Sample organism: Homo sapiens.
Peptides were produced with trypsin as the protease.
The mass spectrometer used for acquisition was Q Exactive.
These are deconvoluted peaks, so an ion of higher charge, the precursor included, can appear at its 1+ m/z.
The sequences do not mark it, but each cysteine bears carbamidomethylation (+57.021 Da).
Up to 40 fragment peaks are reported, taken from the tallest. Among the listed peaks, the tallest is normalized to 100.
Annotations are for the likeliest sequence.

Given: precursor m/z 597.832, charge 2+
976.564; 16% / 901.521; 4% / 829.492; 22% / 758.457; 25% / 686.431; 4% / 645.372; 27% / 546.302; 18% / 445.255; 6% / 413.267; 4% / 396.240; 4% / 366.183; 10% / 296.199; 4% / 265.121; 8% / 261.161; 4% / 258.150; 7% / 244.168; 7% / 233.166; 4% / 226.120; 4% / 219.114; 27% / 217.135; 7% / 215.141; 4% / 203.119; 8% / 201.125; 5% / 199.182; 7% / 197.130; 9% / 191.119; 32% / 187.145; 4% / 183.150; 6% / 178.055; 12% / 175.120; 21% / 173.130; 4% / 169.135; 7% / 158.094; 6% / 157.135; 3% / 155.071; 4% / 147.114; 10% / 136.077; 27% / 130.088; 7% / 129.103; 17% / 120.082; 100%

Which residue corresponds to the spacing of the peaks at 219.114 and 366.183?
They sit 147.069 apart, and that matches phenylalanine (F) (residue mass 147.068).

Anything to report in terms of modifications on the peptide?
No.

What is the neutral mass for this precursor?
Neutral mass = 2 × (m/z − 1.00728) = 1193.649 Da.

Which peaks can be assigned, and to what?
mz,ion
175.120,y1 +R
445.255,y4 +NGV
546.302,y5 +T
645.372,y6 +V
758.457,y7 +L
829.492,y8 +A
976.564,y9 +F
219.114,b2 +AF
366.183,b3 +F
158.094,y1-NH3
191.119,a2
173.130,int(VT-CO)
201.125,int(VT)
120.082,immonium F

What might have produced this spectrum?
AFFALVTNGVR
Match confidence: 90%

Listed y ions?
y1, y4, y5, y6, y7, y8 and y9.

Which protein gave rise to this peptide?
5'-AMP-activated protein kinase subunit gamma-1 (PRKAG1, P54619), residues 60 to 70.